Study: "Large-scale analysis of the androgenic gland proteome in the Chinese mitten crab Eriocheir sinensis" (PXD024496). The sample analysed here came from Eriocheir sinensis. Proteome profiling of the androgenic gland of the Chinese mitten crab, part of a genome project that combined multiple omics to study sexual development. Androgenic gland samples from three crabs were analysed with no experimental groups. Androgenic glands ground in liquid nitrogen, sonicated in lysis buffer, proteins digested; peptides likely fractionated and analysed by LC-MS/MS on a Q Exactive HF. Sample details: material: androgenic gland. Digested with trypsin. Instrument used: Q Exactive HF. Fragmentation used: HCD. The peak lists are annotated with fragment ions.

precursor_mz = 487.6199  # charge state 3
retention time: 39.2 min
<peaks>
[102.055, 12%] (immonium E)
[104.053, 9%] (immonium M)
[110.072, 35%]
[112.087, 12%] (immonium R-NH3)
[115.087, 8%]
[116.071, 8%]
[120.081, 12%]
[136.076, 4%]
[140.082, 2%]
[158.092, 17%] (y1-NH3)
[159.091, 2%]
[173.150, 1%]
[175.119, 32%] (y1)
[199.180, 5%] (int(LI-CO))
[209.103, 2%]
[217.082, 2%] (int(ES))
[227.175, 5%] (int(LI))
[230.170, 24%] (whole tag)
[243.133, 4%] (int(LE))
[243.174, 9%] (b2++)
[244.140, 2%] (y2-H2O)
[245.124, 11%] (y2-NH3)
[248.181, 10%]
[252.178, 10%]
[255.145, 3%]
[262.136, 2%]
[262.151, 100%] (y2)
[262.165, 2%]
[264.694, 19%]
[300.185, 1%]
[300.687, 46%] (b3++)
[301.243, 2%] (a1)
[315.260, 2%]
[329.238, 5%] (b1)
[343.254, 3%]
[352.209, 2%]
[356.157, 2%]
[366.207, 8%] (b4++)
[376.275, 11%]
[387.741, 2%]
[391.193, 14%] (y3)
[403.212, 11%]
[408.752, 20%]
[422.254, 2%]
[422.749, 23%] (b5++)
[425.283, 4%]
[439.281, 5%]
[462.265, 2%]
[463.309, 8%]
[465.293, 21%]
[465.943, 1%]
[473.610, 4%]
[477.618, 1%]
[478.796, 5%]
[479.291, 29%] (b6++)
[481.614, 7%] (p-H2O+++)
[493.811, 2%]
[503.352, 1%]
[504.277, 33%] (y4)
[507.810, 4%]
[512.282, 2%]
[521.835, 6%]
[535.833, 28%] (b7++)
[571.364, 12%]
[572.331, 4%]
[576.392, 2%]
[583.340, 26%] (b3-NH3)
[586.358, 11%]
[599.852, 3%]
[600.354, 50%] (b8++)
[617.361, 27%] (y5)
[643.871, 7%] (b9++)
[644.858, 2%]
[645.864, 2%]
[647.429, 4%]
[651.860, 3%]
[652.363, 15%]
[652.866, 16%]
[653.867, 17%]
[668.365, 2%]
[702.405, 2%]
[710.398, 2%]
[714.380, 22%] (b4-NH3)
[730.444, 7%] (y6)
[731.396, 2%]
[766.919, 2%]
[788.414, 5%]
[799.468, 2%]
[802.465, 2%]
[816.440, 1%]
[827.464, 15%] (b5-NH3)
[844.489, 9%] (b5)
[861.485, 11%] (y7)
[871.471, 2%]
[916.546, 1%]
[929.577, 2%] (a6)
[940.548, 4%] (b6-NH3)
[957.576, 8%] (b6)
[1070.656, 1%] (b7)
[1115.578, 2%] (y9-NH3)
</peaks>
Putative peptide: (+229.16)-VRDMLILESR
Conf.: secure
Elemental formula: C60[13C]4H114N17[15N]O18S; Calculated mass: 1459.8384 Da; Bonds covered: 9 of 9; Protein: Hemocyanin subunit 6 (K4EJG5); Protein positions: 321-330; Measured neutral mass: 1459.838 Da